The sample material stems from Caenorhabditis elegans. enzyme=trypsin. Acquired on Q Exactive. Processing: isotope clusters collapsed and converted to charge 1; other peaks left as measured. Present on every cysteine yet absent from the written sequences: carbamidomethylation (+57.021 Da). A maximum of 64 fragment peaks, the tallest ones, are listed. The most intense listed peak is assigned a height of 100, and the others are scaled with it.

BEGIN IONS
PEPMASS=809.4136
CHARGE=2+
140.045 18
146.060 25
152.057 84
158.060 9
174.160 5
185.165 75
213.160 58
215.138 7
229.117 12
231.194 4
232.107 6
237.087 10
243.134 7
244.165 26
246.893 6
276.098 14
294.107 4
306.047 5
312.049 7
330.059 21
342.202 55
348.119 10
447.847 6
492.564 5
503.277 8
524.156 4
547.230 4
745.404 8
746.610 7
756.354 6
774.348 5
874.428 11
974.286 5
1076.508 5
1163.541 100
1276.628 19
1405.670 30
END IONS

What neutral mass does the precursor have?
1616.813 Da, obtained as 2 × (m/z − 1.00728).

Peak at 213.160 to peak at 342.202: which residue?
Measured gap 129.042 versus residue mass 129.043: a match to glutamate (E).

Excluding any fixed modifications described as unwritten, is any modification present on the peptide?
No.

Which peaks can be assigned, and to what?
y11 1163.541
a2 185.165
b2 213.160
b3 342.202
y13 1405.670
y2 244.165
y12 1276.628
internal VE 229.117
y5 503.277
y7 745.404
internal EI-28 215.138
internal EI 243.134
y10 1076.508

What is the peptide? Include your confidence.
IVEISDSEIETSAPK [99%]

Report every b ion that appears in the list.
b2 and b3.